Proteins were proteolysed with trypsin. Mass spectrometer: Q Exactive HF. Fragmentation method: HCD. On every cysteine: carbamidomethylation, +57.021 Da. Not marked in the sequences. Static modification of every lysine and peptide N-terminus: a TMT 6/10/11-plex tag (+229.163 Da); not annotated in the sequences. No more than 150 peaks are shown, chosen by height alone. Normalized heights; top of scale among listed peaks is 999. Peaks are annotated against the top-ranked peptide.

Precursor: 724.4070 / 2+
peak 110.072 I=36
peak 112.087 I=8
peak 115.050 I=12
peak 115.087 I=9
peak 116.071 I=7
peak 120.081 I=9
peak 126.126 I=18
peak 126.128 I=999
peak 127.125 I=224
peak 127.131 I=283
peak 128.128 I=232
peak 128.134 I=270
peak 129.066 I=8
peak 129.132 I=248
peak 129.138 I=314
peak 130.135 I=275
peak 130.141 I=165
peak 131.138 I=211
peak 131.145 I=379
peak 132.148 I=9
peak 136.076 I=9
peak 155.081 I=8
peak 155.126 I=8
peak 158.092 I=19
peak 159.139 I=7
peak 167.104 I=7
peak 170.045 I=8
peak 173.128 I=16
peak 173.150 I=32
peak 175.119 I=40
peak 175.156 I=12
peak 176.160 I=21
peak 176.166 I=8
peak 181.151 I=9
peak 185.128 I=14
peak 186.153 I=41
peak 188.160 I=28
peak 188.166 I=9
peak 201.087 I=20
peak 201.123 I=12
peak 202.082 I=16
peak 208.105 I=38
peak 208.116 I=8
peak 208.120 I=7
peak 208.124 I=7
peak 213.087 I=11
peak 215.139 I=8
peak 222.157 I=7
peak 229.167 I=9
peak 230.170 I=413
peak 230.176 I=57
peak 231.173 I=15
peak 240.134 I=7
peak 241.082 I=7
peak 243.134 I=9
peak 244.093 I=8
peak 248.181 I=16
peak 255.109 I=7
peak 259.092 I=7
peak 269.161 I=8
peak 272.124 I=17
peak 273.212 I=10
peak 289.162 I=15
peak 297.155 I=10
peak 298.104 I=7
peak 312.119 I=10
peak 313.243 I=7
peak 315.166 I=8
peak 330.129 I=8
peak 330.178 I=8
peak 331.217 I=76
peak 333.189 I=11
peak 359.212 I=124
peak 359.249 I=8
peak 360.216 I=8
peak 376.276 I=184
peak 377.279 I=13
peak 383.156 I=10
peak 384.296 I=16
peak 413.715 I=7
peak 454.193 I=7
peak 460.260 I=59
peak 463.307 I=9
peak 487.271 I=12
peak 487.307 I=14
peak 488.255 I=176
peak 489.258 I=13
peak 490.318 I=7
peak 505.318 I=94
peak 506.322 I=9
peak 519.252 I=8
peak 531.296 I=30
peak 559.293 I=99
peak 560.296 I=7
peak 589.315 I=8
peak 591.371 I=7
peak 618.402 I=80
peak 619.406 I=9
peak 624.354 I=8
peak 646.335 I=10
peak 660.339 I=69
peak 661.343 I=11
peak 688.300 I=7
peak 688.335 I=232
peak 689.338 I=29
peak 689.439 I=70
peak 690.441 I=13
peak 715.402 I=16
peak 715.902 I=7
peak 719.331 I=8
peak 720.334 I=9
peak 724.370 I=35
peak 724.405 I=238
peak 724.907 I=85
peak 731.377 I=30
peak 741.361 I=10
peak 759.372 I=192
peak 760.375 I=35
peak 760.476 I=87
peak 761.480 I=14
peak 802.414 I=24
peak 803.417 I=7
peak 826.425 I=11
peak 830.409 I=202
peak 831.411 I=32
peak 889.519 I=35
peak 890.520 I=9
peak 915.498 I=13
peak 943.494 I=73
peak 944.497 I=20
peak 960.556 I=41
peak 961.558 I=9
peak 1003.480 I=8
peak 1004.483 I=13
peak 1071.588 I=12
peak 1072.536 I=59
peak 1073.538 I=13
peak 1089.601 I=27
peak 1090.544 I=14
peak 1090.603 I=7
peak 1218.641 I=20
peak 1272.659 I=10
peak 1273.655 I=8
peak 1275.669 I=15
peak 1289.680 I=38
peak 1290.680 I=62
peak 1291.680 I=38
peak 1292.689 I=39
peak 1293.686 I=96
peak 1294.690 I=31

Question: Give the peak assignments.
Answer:
reporter ion 126.126
reporter ion 126.128
reporter ion 127.125
reporter ion 127.131
reporter ion 128.128
reporter ion 128.134
reporter ion 129.132
reporter ion 129.138
reporter ion 130.135
reporter ion 130.141
reporter ion 131.138
reporter ion 131.145
reporter ion 13C 132.148
AL internal 185.128
EA internal 201.087
LE-CO internal 215.139
tag ion 230.170
tag ion 13C 231.173
LE internal 243.134
AEA internal 272.124
EAE-H2O internal 312.119
EAE internal 330.129
a1 331.217
b1 359.212
y1-NH3 359.249
b1 13C 360.216
y1 376.276
y1 13C 377.279
a2 460.260
y2-H2O 487.307
b2 488.255
b2 13C 489.258
y2 505.318
y2 13C 506.322
a3 531.296
b3 559.293
b3 13C 560.296
y3 618.402
y3 13C 619.406
a4 660.339
a4 13C 661.343
b4 688.335
b4 13C 689.338
y4 689.439
y4 13C 690.441
precursor-H2O++ 715.402
precursor-H2O++ 13C 715.902
precursor++ 724.405
precursor++ 13C 724.907
a5 731.377
b5-H2O 741.361
b5 759.372
b5 13C 760.375
y5 760.476
y5 13C 761.480
a6 802.414
a6 13C 803.417
b6 830.409
b6 13C 831.411
y6 889.519
y6 13C 890.520
a7 915.498
b7 943.494
b7 13C 944.497
y7 960.556
y7 13C 961.558
y8-H2O 1071.588
b8 1072.536
b8 13C 1073.538
y8 1089.601
y8 13C 1090.603

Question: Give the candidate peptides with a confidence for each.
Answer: EEAEAALEK
Confidence: confident